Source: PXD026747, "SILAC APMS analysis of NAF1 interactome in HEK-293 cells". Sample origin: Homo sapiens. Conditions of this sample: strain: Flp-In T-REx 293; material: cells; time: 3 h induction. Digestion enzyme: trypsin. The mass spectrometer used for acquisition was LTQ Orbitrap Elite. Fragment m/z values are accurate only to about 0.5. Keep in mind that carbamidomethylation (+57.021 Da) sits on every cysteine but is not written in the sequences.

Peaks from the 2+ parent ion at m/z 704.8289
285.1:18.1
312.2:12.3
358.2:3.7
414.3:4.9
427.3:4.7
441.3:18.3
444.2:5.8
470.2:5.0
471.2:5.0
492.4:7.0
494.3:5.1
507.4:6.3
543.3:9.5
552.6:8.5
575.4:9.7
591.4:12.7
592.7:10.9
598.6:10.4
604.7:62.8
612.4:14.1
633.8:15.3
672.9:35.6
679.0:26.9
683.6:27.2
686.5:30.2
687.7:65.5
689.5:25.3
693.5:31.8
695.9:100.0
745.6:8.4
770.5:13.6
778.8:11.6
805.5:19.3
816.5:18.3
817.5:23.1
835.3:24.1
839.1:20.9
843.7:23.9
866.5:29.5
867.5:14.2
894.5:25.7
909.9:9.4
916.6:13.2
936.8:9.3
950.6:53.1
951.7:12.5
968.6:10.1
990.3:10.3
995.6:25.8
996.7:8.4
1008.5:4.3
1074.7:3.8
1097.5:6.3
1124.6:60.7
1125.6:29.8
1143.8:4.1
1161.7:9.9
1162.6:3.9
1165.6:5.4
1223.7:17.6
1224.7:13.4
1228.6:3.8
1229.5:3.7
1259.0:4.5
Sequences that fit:
#1 NAVEEYVYEMR[Label:13C(6)]	99%
Elemental formula: C55[13C]6H91N15O21S
Theoretical neutral mass: 1407.6436 Da
Matched intensity: 39%
Backbone bonds with an ion: 8 of 10
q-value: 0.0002
Order taken from the database: N1-A2, Y6-V7
Peak annotations: b3 (285.1), y2 (312.2), b4 (414.3), y3 (441.3), b5 (543.3), y9²⁺ (612.4), y5-NH3 (686.5), precursor-H2O²⁺ (695.9), b7 (805.5), y6 (866.5), y6 M+1 (867.5), b8 (968.6), y7 (995.6), y7 M+1 (996.7), b9 (1097.5), y8 (1124.6), y8 M+1 (1125.6), y9 (1223.7), y9 M+1 (1224.7), b10 (1228.6), b10 M+1 (1229.5)